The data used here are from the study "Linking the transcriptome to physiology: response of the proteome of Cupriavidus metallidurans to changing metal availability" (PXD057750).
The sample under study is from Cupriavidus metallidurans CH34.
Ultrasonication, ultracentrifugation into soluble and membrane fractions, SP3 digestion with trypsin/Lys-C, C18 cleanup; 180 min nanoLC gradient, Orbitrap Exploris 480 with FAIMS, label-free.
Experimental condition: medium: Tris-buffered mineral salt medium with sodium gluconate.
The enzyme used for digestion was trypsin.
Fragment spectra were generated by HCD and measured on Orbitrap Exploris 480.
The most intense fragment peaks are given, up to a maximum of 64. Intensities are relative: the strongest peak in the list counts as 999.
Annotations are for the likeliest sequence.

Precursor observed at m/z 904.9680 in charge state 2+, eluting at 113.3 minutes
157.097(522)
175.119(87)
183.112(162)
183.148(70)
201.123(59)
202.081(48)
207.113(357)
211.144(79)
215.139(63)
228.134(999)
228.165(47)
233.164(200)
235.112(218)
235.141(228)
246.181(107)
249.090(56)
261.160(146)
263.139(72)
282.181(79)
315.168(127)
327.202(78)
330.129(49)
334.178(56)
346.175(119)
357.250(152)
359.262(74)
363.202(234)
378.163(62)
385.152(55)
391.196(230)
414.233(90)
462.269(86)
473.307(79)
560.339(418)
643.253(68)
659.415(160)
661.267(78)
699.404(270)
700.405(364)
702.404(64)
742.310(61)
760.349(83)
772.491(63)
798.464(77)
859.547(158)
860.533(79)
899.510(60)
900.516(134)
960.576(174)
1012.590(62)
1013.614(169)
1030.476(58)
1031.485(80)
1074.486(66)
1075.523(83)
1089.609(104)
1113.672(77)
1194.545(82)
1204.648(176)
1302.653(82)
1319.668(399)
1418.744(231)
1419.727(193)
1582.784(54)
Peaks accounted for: 246.181 is y2 +VK, 359.262 is y3 +L, 473.307 is y4 +N, 560.339 is y5 +S, 659.415 is y6 +V, 772.491 is y7 +L, 960.576 is y9 +TS, 1089.609 is y10 +E, 1204.648 is y11 +D, 1319.668 is y12 +N(deam), 1418.744 is y13 +V, 157.097 is b2 +GV, 228.134 is b3 +A, 391.196 is b4 +Y, 1302.653 is y12-NH3, 363.202 is a4, 183.112 is int(SL-H2O), 201.123 is int(SL), 202.081 is int(SN), 263.139 is int(YV), 315.168 is int(SNL), 327.202 is int(NLV), 330.129 is int(VN(deam)D), 334.178 is int(VAY), 378.163 is int(YVN(deam)), 414.233 is int(LVSN)
Putative IDs:
1. GVAYVN(deam)DETSLVSNLVK - 99%
Elemental formula: C79H129N19O29 | Precursor error: +0.6 ppm | Bond coverage: 13 of 16 | From protein: Amino-acid-binding periplasmic abc transporter protein (Rmet_0690, Q1LQK0) | Organism: Cupriavidus metallidurans | Measured neutral mass: 1807.921 Da | Stretches of unproven order: G1-V2, T9-S10, V16-K17